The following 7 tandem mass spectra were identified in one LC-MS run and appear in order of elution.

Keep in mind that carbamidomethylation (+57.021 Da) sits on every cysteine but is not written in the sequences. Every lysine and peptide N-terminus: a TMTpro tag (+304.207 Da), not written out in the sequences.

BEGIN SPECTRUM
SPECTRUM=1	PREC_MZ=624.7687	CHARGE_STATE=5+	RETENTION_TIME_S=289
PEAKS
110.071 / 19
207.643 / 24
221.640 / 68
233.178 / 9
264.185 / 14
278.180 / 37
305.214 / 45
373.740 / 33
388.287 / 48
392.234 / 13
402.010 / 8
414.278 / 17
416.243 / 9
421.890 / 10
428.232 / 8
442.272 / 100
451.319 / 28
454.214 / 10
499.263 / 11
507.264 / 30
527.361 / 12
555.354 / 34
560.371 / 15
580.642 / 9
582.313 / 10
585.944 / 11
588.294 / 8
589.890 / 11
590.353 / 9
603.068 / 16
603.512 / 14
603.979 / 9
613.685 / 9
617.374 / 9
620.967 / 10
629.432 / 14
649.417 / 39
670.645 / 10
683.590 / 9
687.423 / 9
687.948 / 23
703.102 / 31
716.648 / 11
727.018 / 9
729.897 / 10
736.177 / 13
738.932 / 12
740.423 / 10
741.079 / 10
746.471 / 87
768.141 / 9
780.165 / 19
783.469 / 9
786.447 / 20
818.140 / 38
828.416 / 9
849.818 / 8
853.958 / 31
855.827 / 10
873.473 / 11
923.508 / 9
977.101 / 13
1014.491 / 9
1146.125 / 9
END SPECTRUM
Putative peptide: HLLDDN[+0.9840]GQDKPVKPPTK [95%]
Modifications: deamidation on N6
Intensity explained: 59%
Species: Homo sapiens
Identified fragments: b1 442.27; y4 746.47; b1++ 221.64; tag ion 305.21; y3 649.42; y14+++ 818.14; b2++ 278.18; b2 555.35; y4++ 373.74; y11+++ 703.10; b6++ 507.26; y1 451.32; y7++ 687.95; immonium H 110.07; a1 414.28; y8+++ 603.07; internal-KPV 629.43; b4++ 392.23; a2 527.36; y5++ 589.89; b10++ 873.47; y15+++ 855.83; b4 783.47

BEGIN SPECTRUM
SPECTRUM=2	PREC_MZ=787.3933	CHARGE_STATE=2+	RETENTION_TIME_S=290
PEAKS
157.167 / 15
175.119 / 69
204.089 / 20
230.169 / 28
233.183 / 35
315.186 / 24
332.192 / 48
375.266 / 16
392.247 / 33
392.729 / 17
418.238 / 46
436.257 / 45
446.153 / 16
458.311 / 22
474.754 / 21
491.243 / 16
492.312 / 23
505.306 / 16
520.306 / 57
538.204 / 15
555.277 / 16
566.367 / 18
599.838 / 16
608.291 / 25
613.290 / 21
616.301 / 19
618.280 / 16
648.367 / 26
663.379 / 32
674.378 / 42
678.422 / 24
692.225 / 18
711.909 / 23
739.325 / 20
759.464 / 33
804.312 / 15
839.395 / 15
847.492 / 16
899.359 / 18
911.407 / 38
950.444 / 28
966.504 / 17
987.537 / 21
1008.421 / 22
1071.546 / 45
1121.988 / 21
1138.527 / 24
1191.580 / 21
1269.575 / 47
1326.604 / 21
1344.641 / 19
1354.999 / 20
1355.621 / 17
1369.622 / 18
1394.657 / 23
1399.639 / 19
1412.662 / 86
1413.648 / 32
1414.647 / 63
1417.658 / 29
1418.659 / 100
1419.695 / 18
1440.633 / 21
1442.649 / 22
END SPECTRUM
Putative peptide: MLNATMCATTR [99%]
Modifications: only the fixed ones
Intensity explained: 16%
Species: Homo sapiens
Identified fragments: y1 175.12; b1 436.26; y8 911.41; b3 663.38; y5 608.29; y10 1138.53; y9-NH3 1008.42; y6 739.33; b6 966.50

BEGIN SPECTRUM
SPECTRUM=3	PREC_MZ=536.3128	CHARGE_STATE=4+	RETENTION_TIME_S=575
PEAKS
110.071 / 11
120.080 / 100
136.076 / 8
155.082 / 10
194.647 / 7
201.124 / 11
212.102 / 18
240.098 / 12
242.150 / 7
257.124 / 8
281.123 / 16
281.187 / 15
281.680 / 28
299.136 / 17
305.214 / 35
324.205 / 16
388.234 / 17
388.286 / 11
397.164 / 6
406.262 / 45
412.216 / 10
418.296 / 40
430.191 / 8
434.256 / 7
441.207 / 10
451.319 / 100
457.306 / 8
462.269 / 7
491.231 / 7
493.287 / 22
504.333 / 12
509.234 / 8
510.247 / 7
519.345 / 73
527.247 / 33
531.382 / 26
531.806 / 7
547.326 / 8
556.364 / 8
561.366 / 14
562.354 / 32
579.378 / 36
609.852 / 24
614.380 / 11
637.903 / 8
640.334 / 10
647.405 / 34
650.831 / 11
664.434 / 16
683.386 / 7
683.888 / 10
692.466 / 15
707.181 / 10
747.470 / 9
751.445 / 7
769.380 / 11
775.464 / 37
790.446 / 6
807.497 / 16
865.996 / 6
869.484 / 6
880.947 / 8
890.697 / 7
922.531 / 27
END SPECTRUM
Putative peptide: TLQQFPGGSIDLQK at M+2 [99%]
Modifications: only the fixed ones
Intensity explained: 64%
Species: Homo sapiens
Identified fragments: y1 451.32; immonium F 120.08; b2 519.35; b1 406.26; b4 775.46; y2 579.38; tag ion 305.21; b3 647.41; internal-PGGSID 527.25; y2-NH3 562.35; y2-NH3++ 281.68; b5 922.53; y9++ 609.85; internal-PGG 212.10; internal-PGGS 299.14; y4 807.50; y3 692.47; y2-H2O 561.37; internal-SI 201.12; internal-PGGSI 412.22; y10++ 13C 683.89; internal-PG 155.08; a4 747.47; internal-QQ 257.12; y10++ 683.39; internal-LQ 242.15

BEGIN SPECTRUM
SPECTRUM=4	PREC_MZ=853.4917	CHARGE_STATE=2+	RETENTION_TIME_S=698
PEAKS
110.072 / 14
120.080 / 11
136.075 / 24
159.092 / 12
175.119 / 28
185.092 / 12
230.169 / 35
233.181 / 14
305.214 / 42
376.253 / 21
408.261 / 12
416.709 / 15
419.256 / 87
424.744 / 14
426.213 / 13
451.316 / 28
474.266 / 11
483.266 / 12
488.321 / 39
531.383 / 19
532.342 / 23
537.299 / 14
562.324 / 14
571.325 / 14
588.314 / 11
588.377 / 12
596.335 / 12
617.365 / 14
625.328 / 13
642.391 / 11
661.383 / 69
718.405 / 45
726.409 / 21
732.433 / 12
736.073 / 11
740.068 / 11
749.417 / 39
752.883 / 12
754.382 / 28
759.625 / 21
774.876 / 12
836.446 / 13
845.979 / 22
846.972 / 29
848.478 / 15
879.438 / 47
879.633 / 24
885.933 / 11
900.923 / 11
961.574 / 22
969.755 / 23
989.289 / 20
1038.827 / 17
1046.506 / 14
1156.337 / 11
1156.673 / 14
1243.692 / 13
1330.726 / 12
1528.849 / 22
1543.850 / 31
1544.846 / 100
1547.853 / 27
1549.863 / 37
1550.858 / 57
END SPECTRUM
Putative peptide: ASSAQVLQELLSR [90%]
Modifications: only the fixed ones
Intensity explained: 18%
Species: Homo sapiens
Identified fragments: tag ion 305.21; y4 488.32; b5 749.42; y1 175.12; b7 961.57; b1 376.25; b6 848.48; y5 617.37; y10 1156.67; y11 1243.69; y12 1330.73

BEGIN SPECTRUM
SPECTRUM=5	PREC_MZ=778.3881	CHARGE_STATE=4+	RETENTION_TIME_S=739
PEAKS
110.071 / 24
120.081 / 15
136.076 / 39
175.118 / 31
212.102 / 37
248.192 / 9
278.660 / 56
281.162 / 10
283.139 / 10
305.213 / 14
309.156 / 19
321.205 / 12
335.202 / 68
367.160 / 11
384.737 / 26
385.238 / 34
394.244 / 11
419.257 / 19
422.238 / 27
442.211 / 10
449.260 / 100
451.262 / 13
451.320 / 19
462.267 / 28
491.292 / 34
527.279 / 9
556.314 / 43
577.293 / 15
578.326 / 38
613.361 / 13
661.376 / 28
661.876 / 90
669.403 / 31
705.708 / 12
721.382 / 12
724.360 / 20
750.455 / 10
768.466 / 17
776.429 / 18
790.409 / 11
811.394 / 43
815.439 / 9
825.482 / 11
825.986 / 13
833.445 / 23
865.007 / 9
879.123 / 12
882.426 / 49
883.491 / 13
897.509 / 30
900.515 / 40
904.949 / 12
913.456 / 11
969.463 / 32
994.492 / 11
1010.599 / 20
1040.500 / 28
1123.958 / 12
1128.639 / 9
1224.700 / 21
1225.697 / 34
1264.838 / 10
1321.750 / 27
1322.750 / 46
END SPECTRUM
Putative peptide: WSPTGPGTNNPNANLMLASASFDSTVR at M+1 [90%]
Modifications: only the fixed ones
Intensity explained: 28%
Species: Homo sapiens
Identified fragments: y8 882.43; y7 811.39; b2 578.33; internal-GPG 212.10; b1 491.29; y9 969.46; y1 175.12; y10 1040.50; y4 462.27; b5 833.45; y6 724.36; b4 776.43; y5 577.29; immonium F 120.08; tag ion 305.21; internal-PNA 283.14; b5-H2O 815.44

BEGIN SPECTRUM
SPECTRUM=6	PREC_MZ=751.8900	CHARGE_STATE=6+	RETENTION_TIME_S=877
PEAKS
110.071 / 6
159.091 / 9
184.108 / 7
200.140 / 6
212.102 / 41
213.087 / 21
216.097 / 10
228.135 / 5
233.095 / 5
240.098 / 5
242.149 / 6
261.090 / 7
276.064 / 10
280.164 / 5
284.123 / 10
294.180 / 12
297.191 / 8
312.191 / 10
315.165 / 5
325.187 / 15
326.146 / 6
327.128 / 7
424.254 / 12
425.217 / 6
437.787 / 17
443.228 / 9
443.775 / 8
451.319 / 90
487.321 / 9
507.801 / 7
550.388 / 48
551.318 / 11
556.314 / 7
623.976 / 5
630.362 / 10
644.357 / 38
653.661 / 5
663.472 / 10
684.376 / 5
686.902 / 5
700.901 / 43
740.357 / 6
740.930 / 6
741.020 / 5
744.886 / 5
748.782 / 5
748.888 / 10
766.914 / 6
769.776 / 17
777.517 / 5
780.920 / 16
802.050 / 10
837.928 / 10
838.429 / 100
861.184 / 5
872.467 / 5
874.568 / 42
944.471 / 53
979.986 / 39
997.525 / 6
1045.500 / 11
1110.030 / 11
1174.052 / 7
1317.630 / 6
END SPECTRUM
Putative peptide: QTRPVQSWLCDPDAMEQGETPLTMLQSQVPNIVK at M+1 [98%]
Modifications: only the fixed ones
Intensity explained: 83%
Species: Homo sapiens
Identified fragments: b11++ 838.43; y1 451.32; b13++ 944.47; y2 550.39; b9++ 700.90; y5 874.57; internal-PN 212.10; b14++ 979.99; b8++ 644.36; internal-DP 213.09; y5++ 437.79; b10++ 780.92; internal-PVQ 325.19; internal-VPNI 424.25; internal-TPL-H2O 294.18; b7++ 551.32; b16++ 1110.03; b15++ 1045.50; internal-PDA 284.12; prec-NH3^6 748.89; internal-TPL 312.19; internal-QS 216.10; internal-CD 276.06; y3 663.47; y6++ 487.32; immonium W 159.09; internal-PLTM 443.23; b5++ 443.78; b17++ 1174.05; internal-PN-CO 184.11; internal-ME 261.09; b6++ 507.80; internal-PLTML 556.31; internal-VQ-CO 200.14; internal-LQ 242.15; internal-TM 233.10; internal-VQS 315.17; internal-VQ 228.14; internal-PLTMLQ 684.38; y4 777.52

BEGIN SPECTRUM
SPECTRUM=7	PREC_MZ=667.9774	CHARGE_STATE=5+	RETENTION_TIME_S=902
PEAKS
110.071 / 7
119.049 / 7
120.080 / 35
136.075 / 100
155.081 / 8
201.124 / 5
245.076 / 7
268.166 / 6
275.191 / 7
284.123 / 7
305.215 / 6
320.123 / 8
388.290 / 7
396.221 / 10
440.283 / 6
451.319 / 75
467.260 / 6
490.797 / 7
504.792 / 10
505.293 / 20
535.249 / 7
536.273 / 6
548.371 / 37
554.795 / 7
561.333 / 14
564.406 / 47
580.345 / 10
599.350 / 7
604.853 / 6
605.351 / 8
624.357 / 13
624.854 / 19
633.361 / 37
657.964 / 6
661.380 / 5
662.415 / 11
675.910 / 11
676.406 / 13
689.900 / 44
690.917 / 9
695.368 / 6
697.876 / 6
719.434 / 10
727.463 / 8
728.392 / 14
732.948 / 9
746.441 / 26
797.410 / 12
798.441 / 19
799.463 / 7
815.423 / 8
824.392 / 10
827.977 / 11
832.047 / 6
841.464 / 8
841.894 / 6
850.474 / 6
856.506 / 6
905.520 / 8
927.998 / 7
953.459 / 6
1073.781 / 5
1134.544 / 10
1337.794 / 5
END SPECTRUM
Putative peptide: QVEHPLLSGLLYPGLQALDEEYLK at M+2 [99%]
Modifications: only the fixed ones
Intensity explained: 61%
Species: Homo sapiens
Identified fragments: immonium Y 136.08; y1 451.32; y2 564.41; b10++ 689.90; b9++ 633.36; b11++ 746.44; b6++ 13C 505.29; b4 798.44; b9-NH3++ 624.85; b7++ 561.33; b9-H2O++ 624.36; b12++ 827.98; internal-PGLQ 396.22; b6++ 504.79; internal-PGLQAL 580.35; y3 727.46; b8++ 13C 605.35; internal-PG 155.08; internal-DE 245.08; immonium H 110.07; b8++ 604.85; y9-H2O++ 697.88; tag ion 305.22; internal-PGL 268.17; internal-PGLQA 467.26; y4 856.51; internal-LS 201.12; b3 661.38

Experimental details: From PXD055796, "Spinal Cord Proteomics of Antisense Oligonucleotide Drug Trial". Derived from Homo sapiens. Conditions of this sample: run type: fraction series; material: spinal cord tissue; extract: high-pH reversed-phase peptide fraction; fraction: 06. Enzyme: trypsin. These are HCD spectra acquired on Orbitrap Astral.